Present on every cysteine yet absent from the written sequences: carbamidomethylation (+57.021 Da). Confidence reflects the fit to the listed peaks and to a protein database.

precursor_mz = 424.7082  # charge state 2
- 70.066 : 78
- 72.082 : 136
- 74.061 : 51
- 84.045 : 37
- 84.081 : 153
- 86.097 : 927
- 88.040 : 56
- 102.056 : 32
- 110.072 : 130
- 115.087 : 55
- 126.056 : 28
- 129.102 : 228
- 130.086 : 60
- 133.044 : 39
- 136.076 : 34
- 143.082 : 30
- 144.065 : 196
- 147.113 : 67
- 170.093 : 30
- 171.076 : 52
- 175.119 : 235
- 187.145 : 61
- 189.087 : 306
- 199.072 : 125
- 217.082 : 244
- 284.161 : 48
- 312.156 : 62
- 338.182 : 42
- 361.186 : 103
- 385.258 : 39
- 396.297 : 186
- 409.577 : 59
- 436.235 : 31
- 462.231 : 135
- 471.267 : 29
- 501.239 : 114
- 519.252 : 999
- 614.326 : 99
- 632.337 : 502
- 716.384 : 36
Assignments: 175.119 [y1], 361.186 [y3], 462.231 [y4], 519.252 [y5], 632.337 [y6], 217.082 [b2], 501.239 [y5-H2O], 614.326 [y6-H2O], 199.072 [b2-H2O], 312.156 [b3-H2O], 88.040 [a1], 189.087 [a2], 74.061 [imm(T)], 86.097 [imm(L/I)]
Likeliest peptide: DTLGTADR
Confidence: high
Calculated mass: 847.4036 Da
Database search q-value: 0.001
Neutral mass: 847.402 Da
Order not shown by the fragments: D1-T2, A6-D7

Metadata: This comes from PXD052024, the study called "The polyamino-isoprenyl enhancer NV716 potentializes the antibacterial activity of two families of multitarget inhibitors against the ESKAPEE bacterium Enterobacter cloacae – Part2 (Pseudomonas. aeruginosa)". The sample is from Pseudomonas aeruginosa BWHPSA046. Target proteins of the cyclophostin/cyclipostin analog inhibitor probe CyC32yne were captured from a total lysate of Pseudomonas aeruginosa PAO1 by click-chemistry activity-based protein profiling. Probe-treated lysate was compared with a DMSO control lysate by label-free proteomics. Recorded for this sample: strain: PAO1; material: total cell lysate; extract: streptavidin enrichment of desthiobiotin-clicked proteins. Enzymatic digestion was performed using trypsin. Mass spectrometer: Q Exactive Plus. The software merged each recognised isotope cluster into one peak at charge 1.